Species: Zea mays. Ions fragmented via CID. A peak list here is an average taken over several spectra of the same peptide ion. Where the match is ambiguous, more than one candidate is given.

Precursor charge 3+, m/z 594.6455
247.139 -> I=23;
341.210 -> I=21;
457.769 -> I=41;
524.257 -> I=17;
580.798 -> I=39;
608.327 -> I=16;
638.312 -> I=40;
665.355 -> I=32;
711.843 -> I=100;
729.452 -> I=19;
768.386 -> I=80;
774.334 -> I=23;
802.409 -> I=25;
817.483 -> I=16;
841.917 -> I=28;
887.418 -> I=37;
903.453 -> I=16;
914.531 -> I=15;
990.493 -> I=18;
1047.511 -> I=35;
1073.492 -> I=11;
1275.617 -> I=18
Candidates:
  VFLFDLGSTHGSFINK [99%]
Mods: none
Formula: C84H124N20O23
Intensity explained: 73%
Residues the ladder does not order: S12-K16
Interpreted peaks: 247.139 b2 | 524.257 y10++ | 580.798 y11++ | 608.327 y5 | 638.312 y12++ | 665.355 y6 | 711.843 y13++ | 768.386 y14++ | 802.409 y7 | 841.917 y15++ | 903.453 y8 | 990.493 y9 | 1047.511 y10 | 1275.617 y12